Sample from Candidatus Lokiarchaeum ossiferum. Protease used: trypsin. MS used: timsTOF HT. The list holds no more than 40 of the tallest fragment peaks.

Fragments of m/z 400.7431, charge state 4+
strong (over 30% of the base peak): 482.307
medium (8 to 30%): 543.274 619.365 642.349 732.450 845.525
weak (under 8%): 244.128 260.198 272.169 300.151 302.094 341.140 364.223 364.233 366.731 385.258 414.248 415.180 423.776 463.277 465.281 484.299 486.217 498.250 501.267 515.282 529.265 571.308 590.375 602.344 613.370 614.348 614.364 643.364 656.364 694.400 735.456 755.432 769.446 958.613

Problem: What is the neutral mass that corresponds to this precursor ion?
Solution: 1598.943 Da; that is (m/z − 1.00728) times 4.

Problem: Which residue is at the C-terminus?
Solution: Arginine (R)

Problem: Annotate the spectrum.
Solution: 272.169 is y2 +PR | 385.258 is y3 +L | 482.307 is y4 +P | 619.365 is y5 +H | 732.450 is y6 +L | 366.731 is y6^2+ | 845.525 is y7 +I | 958.613 is y8 +I | 694.400 is y12^2+ | 463.277 is y12^3+ | 571.308 is b5 | 642.349 is b6 +A | 755.432 is b7 +I | 465.281 is y4-17 | 602.344 is y5-17 | 614.348 is a6 | 244.128 is internal-KD | 364.233 is internal-ILH | 415.180 is internal-DDAI

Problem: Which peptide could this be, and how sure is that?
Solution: LVKDDAIILHPLPR
Probability: 99%

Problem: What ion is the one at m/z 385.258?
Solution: Ion y3 is the peak at m/z 385.258: the last 3 residues (LPR), charge 1+.

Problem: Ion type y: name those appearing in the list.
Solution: y2, y3, y4, y5, y6, y7, y8 and y12.

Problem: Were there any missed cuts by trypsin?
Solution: 1, located after K3.